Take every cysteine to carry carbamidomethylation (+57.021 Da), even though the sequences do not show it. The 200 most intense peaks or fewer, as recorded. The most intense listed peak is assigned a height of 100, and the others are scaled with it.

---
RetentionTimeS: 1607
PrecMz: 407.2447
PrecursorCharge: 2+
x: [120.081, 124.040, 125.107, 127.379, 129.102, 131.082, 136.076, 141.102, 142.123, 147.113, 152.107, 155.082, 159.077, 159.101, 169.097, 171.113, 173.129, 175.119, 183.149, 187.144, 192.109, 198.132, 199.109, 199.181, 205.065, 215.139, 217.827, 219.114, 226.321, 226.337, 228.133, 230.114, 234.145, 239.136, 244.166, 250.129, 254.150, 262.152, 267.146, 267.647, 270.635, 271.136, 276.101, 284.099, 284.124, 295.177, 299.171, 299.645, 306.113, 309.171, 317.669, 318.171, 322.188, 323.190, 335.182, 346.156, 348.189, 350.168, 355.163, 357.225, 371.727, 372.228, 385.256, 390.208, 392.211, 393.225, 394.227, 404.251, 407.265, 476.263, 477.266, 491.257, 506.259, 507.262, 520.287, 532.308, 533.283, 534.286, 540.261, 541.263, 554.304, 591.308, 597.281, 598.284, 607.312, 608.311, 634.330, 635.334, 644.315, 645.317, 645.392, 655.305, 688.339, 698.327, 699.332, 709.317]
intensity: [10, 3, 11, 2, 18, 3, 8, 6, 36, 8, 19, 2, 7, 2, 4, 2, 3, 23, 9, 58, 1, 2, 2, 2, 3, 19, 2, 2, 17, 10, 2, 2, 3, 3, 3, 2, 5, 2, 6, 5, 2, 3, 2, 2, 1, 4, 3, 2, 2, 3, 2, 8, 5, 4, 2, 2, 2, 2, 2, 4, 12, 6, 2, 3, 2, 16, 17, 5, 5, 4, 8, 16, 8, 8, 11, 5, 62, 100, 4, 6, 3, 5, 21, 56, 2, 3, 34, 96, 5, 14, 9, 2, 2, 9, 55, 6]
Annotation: 147.113 [y1 +K], 234.145 [y2 +S], 404.251 [y4 +GL], 532.308 [y5 +Q], 645.392 [y6 +I], 371.727 [y7^2 +P], 169.097 [b2 +AP], 129.102 [y1-H2O], 141.102 [a2], 372.228 [y7^2 13C]
Top hit: APIQGLSK (very likely)
PTMs: none
Chemical formula: C36H64N10O11
Monoisotopic mass: 812.4756 Da
Bond coverage: 6 of 7
Observed mass: 812.475 Da
Order not fixed by the main ion series: G5-L6

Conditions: Sample source (organism): Rattus norvegicus. The digestion used trypsin. Instrument used: Orbitrap Exploris 480.